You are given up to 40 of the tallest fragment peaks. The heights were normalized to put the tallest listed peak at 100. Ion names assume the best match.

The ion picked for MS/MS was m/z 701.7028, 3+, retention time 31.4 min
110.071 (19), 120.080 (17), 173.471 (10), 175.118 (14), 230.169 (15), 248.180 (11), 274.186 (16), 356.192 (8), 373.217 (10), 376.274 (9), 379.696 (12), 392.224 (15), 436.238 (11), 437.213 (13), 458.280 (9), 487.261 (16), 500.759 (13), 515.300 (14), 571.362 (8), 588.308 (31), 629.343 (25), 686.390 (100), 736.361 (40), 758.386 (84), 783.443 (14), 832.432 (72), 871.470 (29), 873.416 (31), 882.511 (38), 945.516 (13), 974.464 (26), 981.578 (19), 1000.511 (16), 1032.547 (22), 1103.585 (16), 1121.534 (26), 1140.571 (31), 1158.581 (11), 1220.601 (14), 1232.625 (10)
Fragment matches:
175.118 → y1
373.217 → y3
487.261 → y4
588.308 → y5
832.432 → y7
945.516 → y8
1032.547 → y9
1103.585 → y10
1232.625 → y11
515.300 → b3
629.343 → b4
758.386 → b5
871.470 → b6
1000.511 → b7
1158.581 → b9
356.192 → y3-17
1140.571 → b9-18
230.169 → intact tag
Possible identities:
1. [TMT6plex]-DGINELEASIMITNPTR [secure, 99%]
Chemical formula: C86[13C]4H152N23[15N]O31S
Mass error: -0.7 ppm
Backbone bonds with an ion: 12 of 16
Protein: L-asparaginase-like protein (CTHT_0041660, G0SAB3)
Protein positions: 96-112
Species: Chaetomium thermophilum

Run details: Source species: Thermochaetoides thermophila. Sample details: strain: CGMCC 3.17990; material: mycelium; medium: CCM medium; time: 3 days growth; temperature: 30, 50 and 55 °C mixed in one TMT set; fraction: 14. Peptides were produced with trypsin as the protease. The mass spectrometer used was Q Exactive Plus, with HCD as the fragmentation method.